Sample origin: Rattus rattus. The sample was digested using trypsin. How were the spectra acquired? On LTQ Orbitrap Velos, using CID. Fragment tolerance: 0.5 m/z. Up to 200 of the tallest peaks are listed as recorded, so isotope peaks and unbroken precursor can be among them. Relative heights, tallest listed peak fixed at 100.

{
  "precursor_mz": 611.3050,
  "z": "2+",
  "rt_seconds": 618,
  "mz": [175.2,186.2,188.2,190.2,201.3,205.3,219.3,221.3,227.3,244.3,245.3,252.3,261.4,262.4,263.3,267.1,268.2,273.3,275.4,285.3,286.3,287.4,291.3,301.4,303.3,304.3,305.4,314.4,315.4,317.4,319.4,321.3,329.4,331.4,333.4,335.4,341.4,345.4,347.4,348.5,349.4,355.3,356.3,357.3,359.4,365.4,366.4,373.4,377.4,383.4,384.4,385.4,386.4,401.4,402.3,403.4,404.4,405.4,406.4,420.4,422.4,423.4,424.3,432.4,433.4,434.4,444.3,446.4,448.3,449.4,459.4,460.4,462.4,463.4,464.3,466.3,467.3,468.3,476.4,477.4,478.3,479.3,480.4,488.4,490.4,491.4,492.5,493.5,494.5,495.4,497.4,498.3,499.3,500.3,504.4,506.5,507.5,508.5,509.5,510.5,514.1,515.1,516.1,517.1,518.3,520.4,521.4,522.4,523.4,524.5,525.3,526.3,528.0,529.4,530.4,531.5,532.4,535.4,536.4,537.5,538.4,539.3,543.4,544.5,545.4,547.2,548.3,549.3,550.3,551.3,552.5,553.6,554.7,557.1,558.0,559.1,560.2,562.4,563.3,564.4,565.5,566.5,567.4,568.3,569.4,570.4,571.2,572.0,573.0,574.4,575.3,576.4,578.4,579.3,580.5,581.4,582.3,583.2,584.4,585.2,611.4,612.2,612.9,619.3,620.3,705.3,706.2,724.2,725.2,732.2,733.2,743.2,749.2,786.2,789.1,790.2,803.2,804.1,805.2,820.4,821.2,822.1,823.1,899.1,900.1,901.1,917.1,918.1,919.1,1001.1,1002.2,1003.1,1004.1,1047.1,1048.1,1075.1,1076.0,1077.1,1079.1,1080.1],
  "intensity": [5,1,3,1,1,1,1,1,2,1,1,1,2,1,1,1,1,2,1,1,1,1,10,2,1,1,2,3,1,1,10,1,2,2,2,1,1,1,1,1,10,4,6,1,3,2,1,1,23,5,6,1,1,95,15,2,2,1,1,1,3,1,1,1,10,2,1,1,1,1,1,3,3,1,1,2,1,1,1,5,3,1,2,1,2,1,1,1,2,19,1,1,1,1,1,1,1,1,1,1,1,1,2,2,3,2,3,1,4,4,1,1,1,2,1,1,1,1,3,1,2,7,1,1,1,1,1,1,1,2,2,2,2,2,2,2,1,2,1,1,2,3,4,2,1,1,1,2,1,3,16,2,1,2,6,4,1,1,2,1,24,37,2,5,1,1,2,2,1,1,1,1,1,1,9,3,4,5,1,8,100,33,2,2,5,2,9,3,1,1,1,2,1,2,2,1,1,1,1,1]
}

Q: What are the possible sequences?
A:
  (+304.21)-QGESDPER | confident

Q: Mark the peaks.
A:
| m/z | ion |
|---|---|
| 175.2 | y1 |
| 401.4 | y3 |
| 402.3 | y3 isotope |
| 433.4 | b1 |
| 434.4 | b1 isotope |
| 462.4 | a2 |
| 490.4 | b2 |
| 491.4 | b2 isotope |
| 619.3 | b3 |
| 620.3 | b3 isotope |
| 789.1 | y7 |
| 790.2 | y7 isotope |
| 821.2 | b5 |
| 822.1 | b5 isotope |